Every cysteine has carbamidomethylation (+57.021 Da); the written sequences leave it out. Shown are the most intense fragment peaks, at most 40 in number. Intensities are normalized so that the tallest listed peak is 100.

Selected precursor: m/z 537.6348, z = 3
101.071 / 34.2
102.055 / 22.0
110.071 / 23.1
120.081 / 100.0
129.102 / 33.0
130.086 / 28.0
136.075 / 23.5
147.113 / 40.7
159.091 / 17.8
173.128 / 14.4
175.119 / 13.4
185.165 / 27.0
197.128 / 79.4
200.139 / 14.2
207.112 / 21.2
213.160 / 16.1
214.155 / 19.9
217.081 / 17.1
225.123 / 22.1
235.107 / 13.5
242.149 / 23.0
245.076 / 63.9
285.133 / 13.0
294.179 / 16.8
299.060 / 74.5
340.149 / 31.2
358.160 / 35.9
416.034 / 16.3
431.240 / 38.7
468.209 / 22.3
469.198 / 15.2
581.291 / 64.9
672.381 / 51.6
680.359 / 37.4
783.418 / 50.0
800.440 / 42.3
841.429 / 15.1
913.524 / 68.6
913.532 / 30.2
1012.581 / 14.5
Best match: QLDELVLQLQHFK
How sure: 99%
Next best: none found
PTMs: none; Calculated monoisotopic mass: 1609.8828 Da; Error: -0.1 ppm; Intensity explained: 72%; Bond coverage: 7 of 12; Species: Danio rerio; Residues the ladder does not order: Q1-L2, D3-V6, L9-Q10
Peak annotations: a(1) = 101.071, immonium E = 102.055, immonium H = 110.071, immonium F = 120.081, y(1)-H2O = 129.102, y(1)-NH3 = 130.086, y(1) = 147.113, int(LV-CO) = 185.165, int(LV) = 213.160, a(2) = 214.155, int(DE-CO) = 217.081, b(2)-NH3 = 225.123, b(2) = 242.149, int(DE) = 245.076, int(HF) = 285.133, y(2) = 294.179, b(3)-NH3 = 340.149, int(LDE) = 358.160, y(3) = 431.240, b(4)-H2O = 468.209, b(5)-H2O = 581.291, y(5) = 672.381, b(6)-H2O = 680.359, y(6)-NH3 = 783.418, y(6) = 800.440, y(7) = 913.524

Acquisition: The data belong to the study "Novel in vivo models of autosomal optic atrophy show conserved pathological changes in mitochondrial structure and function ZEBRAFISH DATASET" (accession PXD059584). The sample is from Danio rerio. 25 larval heads lysed in LYSE buffer with beads and sonication; iST kit (PreOmics) digestion; C18 nano-LC (Ultimate 3000 RSLCnano) on Q Exactive, HCD; MaxQuant label-free quantification. Sample details: material: larval heads. Digestion: trypsin. Instrument used: Q Exactive. Fragment m/z values are singly charged equivalents where a charge could be assigned, and as recorded otherwise.